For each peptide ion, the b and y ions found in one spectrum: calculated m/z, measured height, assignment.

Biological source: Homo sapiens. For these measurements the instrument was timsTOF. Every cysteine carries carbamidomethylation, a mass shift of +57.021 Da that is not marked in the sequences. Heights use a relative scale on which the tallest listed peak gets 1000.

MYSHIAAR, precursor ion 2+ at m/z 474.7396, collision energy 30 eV
317.193 -> 793 y3
430.277 -> 1000 y4
519.202 -> 567 b4
567.336 -> 567 y5
632.286 -> 406 b5
654.368 -> 820 y6
703.323 -> 487 b6
817.432 -> 225 y7

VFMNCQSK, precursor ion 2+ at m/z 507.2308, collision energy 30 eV
247.144 -> 107 b2
362.203 -> 264 y3
522.234 -> 551 y4
636.277 -> 398 y5
767.317 -> 1000 y6
914.386 -> 343 y7

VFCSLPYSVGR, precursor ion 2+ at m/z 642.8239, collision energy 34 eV
331.209 -> 575 y3
407.175 -> 1000 b3
494.207 -> 938 b4
581.304 -> 837 y5
678.357 -> 800 y6
791.441 -> 550 y7
878.473 -> 975 y8
1038.504 -> 650 y9

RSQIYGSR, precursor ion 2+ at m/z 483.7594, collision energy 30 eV
319.172 -> 772 y3
372.199 -> 815 b3
482.236 -> 848 y4
485.283 -> 500 b4
595.320 -> 739 y5
705.368 -> 935 b6
723.378 -> 891 y6
792.400 -> 1000 b7
810.410 -> 576 y7

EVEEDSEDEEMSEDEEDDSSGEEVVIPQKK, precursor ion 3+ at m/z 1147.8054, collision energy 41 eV
487.203 -> 78 b4
500.319 -> 509 y4
602.230 -> 965 b5
818.305 -> 578 b7
830.407 -> 78 y15^2+
933.332 -> 466 b8
952.442 -> 578 y17^2+
1060.479 -> 1000 y19^2+
1062.375 -> 474 b9
1126.000 -> 785 y20^2+
1190.521 -> 371 y21^2+
1300.711 -> 535 y12
1312.556 -> 638 y23^2+
1420.593 -> 181 y25^2+

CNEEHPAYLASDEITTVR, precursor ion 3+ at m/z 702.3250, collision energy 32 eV
275.081 -> 198 b2
375.235 -> 247 y3
404.123 -> 38 b3
419.661 -> 297 b7^2+
476.283 -> 525 y4
501.193 -> 1000 b8^2+
533.166 -> 148 b4
552.798 -> 631 y10^2+
557.735 -> 171 b9^2+
589.367 -> 357 y5
593.253 -> 403 b10^2+
670.225 -> 483 b5
694.283 -> 293 b12^2+
718.409 -> 369 y6
758.804 -> 281 b13^2+
786.904 -> 213 y14^2+
833.436 -> 654 y7
838.315 -> 175 b7
920.468 -> 297 y8
972.969 -> 338 y17^2+
991.505 -> 247 y9
1001.378 -> 148 b8
1104.589 -> 224 y10
1114.462 -> 99 b9
1185.499 -> 122 b10
1387.558 -> 182 b12